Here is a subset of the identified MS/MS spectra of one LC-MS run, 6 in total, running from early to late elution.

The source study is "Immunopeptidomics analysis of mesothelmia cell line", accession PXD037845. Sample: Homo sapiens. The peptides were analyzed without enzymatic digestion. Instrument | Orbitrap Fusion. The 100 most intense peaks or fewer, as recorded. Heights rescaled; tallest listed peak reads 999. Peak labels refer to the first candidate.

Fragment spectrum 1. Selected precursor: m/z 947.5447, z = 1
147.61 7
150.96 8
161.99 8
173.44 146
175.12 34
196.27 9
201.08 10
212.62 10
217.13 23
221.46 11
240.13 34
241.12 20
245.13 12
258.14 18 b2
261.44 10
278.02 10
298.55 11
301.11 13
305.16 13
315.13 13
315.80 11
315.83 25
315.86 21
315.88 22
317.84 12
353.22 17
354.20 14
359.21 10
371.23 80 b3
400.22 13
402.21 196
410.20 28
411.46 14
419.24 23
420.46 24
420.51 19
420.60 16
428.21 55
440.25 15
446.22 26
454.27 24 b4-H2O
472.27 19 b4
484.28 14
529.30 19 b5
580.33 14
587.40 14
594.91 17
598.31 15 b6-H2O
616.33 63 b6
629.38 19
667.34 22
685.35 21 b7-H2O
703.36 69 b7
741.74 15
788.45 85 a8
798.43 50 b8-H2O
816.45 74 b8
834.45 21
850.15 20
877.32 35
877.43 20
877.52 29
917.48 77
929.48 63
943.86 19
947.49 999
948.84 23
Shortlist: {"KEITGSSLI": "99%"}
Formula: C41H74N10O15 | Theoretical neutral mass: 946.5335 Da | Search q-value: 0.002

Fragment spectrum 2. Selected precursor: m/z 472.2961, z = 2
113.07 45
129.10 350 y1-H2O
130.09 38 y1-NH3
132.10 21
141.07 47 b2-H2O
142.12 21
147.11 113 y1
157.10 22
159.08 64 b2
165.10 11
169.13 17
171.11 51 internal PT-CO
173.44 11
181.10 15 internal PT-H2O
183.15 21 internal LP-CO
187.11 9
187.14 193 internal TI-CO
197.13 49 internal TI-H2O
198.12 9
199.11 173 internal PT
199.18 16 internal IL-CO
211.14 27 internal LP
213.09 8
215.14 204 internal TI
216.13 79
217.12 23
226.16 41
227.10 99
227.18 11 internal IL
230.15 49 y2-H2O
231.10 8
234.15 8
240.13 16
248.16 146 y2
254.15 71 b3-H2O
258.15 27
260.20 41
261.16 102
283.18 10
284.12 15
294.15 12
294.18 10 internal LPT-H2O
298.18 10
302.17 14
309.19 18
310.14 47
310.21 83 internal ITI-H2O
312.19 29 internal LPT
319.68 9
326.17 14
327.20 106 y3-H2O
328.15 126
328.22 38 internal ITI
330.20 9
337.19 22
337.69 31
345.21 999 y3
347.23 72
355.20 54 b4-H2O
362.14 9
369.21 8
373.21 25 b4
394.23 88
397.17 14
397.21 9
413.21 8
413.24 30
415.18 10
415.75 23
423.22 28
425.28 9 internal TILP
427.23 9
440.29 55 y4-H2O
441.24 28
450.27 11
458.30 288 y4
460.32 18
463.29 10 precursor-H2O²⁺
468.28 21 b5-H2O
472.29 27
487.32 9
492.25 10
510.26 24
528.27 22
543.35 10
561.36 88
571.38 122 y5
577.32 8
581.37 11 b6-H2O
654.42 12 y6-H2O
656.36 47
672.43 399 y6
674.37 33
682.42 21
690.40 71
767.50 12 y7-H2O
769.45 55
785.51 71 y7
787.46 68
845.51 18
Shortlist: {"GTITILPTK": "99%"}
Formula: C43H78N10O13 | Theoretical neutral mass: 942.5750 Da | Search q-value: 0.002

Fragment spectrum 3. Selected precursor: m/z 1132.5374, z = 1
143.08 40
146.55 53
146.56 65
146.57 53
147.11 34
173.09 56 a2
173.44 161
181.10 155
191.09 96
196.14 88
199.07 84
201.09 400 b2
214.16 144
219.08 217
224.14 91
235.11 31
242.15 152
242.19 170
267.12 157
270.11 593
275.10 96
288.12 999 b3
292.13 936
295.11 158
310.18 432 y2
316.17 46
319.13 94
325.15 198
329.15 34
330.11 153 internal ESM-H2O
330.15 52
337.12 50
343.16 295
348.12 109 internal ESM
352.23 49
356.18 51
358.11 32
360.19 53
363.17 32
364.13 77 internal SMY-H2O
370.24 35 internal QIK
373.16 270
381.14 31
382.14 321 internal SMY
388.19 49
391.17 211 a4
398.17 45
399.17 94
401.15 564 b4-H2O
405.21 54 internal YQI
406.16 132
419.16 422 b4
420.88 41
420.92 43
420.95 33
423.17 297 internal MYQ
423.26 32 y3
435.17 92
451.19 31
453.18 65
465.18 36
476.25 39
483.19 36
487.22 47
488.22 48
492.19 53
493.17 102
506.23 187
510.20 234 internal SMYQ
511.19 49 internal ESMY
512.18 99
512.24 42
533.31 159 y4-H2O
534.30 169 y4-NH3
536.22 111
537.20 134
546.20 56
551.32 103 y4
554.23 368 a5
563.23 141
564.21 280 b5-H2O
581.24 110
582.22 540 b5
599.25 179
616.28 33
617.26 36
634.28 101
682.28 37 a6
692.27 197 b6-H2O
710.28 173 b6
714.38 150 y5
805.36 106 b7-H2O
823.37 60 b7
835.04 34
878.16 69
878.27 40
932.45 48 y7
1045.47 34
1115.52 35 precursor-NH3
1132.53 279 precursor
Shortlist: {"AESMYQIKY": "99%"}
Formula: C51H77N11O16S | Theoretical neutral mass: 1131.5270 Da | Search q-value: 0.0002

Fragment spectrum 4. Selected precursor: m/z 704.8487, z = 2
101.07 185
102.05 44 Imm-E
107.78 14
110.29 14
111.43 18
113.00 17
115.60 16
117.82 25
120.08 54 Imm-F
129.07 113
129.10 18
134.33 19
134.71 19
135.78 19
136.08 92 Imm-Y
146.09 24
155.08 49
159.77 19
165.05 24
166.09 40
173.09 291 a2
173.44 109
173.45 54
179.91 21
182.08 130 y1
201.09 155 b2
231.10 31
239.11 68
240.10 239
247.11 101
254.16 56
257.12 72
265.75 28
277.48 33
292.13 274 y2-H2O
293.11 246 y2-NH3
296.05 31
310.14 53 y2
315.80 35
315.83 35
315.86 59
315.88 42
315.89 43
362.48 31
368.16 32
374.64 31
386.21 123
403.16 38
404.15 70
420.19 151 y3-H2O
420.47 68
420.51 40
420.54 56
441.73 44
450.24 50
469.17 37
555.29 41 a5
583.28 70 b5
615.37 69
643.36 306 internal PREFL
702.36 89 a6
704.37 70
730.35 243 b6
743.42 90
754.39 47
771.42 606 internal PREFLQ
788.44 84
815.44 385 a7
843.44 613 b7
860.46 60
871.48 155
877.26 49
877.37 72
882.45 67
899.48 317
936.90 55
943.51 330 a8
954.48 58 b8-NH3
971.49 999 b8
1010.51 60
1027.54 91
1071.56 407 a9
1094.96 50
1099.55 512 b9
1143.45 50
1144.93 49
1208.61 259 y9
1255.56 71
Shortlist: {"AEPREFLQQQY": "99%"}
Formula: C63H93N17O20 | Theoretical neutral mass: 1407.6783 Da | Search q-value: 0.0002

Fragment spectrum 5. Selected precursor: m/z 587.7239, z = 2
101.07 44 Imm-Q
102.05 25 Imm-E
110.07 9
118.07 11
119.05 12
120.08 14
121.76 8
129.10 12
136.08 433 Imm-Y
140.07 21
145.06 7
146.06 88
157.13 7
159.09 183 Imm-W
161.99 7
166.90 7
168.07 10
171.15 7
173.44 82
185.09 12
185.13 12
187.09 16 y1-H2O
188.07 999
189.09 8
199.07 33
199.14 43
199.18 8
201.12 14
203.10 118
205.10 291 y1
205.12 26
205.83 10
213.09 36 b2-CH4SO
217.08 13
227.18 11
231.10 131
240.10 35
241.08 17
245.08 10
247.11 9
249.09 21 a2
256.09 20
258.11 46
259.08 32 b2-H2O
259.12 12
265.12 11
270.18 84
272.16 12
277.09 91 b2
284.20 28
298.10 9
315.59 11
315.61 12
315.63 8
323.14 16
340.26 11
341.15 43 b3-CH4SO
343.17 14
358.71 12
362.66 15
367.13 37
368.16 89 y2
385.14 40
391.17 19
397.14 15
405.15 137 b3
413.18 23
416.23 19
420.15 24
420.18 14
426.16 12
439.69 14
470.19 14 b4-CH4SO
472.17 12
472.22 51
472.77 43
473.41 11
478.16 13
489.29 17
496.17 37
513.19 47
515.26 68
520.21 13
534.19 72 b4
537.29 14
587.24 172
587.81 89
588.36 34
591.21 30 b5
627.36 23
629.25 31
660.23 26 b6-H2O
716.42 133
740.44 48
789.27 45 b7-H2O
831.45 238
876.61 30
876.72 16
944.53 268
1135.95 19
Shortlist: {"M[+15.9949]EQEGSEYW": "99%"}
Formula: C50H67N11O20S | Theoretical neutral mass: 1173.4285 Da | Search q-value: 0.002

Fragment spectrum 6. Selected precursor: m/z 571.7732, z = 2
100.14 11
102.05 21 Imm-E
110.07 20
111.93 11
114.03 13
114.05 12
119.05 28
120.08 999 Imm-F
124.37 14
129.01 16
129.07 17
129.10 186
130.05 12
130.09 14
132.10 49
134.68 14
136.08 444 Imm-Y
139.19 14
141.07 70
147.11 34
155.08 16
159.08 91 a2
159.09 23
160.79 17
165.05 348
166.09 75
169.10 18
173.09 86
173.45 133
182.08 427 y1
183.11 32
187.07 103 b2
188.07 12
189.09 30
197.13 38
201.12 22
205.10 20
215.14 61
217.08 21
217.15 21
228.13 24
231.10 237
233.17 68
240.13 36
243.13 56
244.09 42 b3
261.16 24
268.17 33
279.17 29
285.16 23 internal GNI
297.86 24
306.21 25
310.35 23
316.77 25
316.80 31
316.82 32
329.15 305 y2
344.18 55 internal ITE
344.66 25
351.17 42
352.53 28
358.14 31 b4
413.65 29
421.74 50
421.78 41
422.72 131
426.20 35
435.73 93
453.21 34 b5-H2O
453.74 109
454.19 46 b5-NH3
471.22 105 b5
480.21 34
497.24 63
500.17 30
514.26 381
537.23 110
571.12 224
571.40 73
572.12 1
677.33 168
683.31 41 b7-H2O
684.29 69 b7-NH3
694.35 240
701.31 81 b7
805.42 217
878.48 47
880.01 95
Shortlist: {"GEGNITEIFY": "99%"}
Formula: C52H75N11O18 | Theoretical neutral mass: 1141.5292 Da | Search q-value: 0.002